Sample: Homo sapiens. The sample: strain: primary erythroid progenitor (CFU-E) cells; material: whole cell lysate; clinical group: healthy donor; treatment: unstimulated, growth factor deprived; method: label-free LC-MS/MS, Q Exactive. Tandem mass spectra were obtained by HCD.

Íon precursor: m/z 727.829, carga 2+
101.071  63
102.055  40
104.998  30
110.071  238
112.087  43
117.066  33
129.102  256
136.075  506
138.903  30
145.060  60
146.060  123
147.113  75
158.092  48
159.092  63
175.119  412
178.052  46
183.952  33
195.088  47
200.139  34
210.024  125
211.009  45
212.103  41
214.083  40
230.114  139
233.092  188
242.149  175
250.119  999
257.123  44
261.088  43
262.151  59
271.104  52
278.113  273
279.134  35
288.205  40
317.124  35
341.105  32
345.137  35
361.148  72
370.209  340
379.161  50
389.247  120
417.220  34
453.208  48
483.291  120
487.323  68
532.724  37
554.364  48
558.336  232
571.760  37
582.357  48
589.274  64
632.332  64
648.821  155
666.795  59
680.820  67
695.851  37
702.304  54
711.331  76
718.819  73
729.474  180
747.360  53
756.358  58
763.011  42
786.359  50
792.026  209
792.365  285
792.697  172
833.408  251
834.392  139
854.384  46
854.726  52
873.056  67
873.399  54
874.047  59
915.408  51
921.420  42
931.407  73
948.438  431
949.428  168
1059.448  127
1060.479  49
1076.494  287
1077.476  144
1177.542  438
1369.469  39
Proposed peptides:
1) NYTQNSN[+0.9840]NETLR: 95%
Mods: deamidation on N7
Theoretical neutral mass: 1453.6433 Da
Bonds covered: 9 of 11
From protein: SRSF protein kinase 1 (SRPK1, Q96SB4)
Position in protein: 364-375
Organism: Homo sapiens
Precursor neutral mass: 1453.643 Da
Residues whose order the peaks leave open: N1-Y2, N8-E9
Fragment ions:
175.119 y1 +R
288.205 y2 +L
389.247 y3 +T
632.332 y5 +NE
747.360 y6 +N[+0.9840]
834.392 y7 +S
948.438 y8 +N
1076.494 y9 +Q
1177.542 y10 +T
589.274 y10++
278.113 b2 +NY
379.161 b3 +T
158.092 y1-NH3
931.407 y8-NH3
261.088 b2-NH3
361.148 b3-H2O
250.119 a2
718.819 parent-H2O++
212.103 int TQ-H2O
230.114 int TQ
345.137 int NET
101.071 imm(Q)
102.055 imm(E)
112.087 imm(R-NH3)
136.075 imm(Y)